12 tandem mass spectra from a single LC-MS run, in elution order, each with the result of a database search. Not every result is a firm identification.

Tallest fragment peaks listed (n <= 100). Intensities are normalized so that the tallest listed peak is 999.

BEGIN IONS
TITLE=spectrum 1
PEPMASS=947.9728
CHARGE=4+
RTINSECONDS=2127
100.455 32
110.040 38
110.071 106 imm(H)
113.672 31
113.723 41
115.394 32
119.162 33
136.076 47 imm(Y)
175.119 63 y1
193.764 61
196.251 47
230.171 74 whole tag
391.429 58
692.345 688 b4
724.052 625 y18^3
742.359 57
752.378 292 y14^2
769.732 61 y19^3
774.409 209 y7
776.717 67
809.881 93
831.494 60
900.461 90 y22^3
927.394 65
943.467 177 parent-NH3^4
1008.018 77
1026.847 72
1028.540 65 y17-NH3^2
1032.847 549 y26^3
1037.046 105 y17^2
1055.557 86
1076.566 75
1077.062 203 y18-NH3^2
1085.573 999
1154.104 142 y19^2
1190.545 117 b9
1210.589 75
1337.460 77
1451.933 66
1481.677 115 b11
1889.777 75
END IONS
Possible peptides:
1. (+229.16)-AEFDPGQDTYQHPPK(+229.16)DSSGQRVDVSPTSQR selected as M+1, probability 0.90

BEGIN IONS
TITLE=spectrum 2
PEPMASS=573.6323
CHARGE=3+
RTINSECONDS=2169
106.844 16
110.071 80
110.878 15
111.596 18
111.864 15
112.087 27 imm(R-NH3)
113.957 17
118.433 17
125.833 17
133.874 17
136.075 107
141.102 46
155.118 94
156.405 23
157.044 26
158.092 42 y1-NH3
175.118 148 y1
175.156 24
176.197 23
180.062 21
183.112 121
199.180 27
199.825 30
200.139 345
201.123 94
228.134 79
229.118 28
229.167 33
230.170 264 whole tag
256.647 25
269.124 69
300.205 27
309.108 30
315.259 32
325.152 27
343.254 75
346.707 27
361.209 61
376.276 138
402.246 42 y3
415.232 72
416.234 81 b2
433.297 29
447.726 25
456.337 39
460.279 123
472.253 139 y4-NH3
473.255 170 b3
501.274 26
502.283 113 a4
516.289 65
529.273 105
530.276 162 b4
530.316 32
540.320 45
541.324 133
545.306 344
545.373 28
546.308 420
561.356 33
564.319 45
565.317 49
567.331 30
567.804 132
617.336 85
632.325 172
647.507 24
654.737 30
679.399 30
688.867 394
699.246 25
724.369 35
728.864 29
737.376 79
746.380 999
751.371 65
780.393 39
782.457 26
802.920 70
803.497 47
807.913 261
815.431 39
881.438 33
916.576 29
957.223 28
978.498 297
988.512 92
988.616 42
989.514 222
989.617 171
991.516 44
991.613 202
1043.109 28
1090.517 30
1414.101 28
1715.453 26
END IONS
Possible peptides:
1. (+229.16)-EGGGEGRAGGGGGSQVR selected as M+2, probability 0.70
2. something unlisted, probability 0.30

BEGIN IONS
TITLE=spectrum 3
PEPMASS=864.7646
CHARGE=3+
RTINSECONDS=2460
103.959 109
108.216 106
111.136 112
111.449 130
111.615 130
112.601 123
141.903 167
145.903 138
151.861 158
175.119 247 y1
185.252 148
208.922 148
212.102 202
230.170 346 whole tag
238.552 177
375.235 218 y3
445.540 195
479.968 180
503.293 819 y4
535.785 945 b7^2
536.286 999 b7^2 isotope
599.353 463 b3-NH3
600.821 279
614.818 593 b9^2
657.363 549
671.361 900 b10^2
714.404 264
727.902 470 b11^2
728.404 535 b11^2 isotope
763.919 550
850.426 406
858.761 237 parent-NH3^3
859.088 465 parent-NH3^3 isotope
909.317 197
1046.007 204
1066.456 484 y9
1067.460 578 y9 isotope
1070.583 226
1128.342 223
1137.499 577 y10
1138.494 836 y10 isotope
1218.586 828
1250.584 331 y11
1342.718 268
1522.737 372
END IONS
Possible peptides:
1. (+229.16)-MVRPNQDGTLIASC(+57.02)SNDQTVR selected as M+1, probability 0.90

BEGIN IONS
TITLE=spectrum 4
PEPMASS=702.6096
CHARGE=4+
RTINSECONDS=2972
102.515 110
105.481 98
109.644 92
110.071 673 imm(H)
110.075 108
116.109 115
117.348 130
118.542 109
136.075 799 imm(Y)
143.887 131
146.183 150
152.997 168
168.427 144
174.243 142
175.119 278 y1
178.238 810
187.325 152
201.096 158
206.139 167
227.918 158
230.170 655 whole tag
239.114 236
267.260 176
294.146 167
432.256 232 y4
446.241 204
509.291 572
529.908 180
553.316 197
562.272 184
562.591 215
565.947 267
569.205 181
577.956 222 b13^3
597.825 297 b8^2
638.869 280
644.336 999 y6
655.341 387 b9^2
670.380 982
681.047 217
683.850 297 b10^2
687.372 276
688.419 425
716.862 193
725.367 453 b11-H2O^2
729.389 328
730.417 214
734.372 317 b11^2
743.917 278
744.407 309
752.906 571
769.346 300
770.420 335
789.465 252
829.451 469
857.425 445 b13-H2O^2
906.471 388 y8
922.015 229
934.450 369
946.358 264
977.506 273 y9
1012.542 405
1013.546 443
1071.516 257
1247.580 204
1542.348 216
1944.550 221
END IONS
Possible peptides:
1. (+229.16)-KTHIQDNQDGTYTVAYVPDVTGR, probability 0.85
2. something unlisted, probability 0.15

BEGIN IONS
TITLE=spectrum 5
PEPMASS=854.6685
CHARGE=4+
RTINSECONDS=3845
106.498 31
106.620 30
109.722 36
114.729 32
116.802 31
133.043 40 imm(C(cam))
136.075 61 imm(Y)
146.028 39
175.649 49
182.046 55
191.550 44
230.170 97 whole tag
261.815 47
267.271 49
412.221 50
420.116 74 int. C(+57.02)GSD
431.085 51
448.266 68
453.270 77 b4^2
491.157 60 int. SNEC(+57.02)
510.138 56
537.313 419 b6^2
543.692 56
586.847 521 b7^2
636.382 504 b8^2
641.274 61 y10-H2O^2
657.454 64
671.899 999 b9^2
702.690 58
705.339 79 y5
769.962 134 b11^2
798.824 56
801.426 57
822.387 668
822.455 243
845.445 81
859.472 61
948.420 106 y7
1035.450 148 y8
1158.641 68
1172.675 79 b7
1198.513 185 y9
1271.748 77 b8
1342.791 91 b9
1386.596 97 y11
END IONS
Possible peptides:
1. (+229.16)-K(+229.16)SAC(+57.02)PAVVAPVC(+57.02)GSDASTYSNEC(+57.02)ELQR selected as M+1, probability 0.90

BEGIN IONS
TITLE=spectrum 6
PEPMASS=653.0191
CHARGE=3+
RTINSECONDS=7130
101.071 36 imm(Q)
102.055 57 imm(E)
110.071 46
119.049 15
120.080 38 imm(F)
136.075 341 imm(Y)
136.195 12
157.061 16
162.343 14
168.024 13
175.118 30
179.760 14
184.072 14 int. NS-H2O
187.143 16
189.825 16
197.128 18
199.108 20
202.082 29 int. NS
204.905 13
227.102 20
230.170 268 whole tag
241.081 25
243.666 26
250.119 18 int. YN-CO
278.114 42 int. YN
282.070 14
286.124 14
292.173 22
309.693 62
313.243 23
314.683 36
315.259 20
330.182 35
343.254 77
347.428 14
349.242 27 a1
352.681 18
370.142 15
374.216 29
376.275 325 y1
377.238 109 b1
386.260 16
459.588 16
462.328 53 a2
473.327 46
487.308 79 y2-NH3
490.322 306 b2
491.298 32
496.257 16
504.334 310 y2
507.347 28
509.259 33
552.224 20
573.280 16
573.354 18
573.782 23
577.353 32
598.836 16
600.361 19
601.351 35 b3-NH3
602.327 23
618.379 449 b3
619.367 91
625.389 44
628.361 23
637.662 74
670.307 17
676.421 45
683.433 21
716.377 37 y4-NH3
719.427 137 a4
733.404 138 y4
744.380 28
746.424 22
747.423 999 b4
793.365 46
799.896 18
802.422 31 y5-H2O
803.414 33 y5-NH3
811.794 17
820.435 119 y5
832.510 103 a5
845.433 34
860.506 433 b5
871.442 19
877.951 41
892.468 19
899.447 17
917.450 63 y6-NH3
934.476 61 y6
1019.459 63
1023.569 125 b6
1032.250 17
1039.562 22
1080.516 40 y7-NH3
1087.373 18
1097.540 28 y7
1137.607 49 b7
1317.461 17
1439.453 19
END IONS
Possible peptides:
1. (+229.16)-FLQEIYNSNN(+0.98)QK(+229.16), probability 0.98

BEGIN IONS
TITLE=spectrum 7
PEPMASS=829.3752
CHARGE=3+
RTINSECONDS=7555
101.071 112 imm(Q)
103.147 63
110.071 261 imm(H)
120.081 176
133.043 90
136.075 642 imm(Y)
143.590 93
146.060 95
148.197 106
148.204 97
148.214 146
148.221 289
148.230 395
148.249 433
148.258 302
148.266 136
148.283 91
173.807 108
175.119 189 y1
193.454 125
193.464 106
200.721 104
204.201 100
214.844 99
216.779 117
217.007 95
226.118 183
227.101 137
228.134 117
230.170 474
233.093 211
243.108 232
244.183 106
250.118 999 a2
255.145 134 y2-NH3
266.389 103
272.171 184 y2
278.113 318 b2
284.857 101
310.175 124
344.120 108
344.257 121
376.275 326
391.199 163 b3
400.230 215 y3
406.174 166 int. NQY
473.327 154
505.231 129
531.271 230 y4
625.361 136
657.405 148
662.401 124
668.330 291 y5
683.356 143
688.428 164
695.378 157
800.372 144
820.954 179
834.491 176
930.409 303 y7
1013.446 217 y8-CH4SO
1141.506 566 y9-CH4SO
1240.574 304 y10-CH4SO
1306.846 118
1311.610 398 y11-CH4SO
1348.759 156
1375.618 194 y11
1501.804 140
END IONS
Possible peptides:
1. NYINQYSDIAVQM(+15.99)MMHMQPR, probability 0.95

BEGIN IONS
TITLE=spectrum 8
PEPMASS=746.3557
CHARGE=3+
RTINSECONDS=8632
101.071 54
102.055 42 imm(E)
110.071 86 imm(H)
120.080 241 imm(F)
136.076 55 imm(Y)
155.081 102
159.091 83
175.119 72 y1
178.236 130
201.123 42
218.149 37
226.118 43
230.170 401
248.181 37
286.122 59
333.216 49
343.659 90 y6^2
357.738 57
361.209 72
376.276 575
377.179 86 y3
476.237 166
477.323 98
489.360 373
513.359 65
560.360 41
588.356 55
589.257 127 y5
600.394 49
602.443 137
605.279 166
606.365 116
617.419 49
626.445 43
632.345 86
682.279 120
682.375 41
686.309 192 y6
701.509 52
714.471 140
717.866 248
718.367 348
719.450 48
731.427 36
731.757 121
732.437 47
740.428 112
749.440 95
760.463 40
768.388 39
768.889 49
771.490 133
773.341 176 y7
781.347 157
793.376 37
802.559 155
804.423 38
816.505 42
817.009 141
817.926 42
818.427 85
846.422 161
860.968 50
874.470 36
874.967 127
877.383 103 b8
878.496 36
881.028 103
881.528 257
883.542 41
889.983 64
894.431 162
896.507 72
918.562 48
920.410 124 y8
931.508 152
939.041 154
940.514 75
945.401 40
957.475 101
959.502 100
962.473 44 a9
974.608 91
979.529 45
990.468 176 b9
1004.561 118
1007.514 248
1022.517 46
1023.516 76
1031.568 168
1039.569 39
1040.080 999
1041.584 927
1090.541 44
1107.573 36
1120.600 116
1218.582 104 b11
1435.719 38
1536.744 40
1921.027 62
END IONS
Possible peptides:
1. YGGLHFSDLVEVFSPPDSDR, probability 0.90

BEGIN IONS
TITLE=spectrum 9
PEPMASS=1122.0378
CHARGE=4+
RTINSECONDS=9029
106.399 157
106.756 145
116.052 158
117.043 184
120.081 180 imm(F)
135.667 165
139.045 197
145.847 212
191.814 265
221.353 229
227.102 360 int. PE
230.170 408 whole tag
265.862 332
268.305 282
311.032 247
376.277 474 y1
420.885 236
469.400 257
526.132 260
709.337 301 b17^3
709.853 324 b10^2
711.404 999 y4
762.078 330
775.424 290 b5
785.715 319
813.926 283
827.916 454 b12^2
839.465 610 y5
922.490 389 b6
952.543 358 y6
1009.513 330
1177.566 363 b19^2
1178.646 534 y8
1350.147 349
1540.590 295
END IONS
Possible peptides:
1. (+229.16)-EVSMVFPDHFVHLGGDEVEFQC(+57.02)WESNPEIQGFMK(+229.16) selected as M+2, probability 0.90

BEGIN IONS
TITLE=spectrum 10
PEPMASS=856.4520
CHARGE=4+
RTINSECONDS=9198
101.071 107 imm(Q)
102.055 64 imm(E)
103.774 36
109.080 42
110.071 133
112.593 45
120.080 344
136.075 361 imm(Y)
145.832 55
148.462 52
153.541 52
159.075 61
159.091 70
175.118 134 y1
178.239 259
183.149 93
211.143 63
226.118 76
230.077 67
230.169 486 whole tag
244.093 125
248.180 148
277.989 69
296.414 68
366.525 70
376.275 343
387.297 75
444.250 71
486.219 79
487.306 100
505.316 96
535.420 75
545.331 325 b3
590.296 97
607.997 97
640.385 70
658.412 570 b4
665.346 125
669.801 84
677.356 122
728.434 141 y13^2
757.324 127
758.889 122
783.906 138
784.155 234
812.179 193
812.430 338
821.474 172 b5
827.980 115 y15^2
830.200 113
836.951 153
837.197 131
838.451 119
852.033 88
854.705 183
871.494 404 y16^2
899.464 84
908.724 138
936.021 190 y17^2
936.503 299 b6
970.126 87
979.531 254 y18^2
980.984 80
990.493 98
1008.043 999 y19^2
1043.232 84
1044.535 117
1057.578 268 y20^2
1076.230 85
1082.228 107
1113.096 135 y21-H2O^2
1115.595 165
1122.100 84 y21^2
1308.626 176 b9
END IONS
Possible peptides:
1. (+229.16)-MIALYDNEEVGSESAQGAQSLLTELVLRR selected as M+1, probability 0.90

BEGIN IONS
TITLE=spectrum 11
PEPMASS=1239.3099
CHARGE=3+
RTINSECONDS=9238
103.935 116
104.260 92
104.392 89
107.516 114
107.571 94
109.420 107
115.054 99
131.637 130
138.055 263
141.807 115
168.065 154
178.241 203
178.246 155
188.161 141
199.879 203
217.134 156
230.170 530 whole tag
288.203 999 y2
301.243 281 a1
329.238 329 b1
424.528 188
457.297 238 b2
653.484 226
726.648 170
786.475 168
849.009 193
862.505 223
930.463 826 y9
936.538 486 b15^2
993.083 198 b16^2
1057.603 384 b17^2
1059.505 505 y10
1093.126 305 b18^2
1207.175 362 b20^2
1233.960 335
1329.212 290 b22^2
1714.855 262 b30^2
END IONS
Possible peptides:
1. (+229.16)-VQLSQ(+0.98)GTRPGIPFLFLEALDEDEPGTANSDLR, probability 0.55
2. something unlisted, probability 0.45

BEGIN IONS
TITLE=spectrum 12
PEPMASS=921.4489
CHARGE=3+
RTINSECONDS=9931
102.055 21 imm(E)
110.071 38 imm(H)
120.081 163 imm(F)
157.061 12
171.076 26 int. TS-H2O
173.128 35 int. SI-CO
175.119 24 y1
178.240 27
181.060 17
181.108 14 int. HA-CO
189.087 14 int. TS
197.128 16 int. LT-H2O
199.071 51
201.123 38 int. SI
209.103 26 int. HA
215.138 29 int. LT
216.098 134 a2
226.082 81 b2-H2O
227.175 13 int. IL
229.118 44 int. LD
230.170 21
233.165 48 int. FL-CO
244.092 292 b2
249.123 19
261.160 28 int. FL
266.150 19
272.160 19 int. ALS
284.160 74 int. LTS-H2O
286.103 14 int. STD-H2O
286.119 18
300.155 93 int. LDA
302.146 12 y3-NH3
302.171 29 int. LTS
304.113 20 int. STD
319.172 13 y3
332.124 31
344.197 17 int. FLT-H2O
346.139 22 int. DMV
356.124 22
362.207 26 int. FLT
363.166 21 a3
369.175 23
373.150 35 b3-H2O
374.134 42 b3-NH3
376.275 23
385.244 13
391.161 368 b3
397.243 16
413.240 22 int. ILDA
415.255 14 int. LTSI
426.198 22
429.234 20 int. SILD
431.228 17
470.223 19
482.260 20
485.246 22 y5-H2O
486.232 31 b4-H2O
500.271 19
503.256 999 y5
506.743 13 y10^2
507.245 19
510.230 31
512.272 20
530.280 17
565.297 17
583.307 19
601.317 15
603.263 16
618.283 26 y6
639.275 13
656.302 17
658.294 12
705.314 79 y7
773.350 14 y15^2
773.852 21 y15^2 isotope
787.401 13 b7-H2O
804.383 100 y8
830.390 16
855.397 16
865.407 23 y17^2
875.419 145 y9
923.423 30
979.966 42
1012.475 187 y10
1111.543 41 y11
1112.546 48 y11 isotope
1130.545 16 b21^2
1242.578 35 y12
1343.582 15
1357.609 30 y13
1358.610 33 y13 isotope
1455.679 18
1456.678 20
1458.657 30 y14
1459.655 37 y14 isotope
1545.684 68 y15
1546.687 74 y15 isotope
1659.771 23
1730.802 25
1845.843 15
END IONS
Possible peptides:
1. NEFLTSILDALSTDMVHAVSDPSSGR, probability 0.99

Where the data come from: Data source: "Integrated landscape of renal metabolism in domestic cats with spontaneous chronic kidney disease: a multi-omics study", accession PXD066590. Source organism: Felis catus. Enzymatic digestion was performed using trypsin. MS used: Orbitrap Fusion Lumos.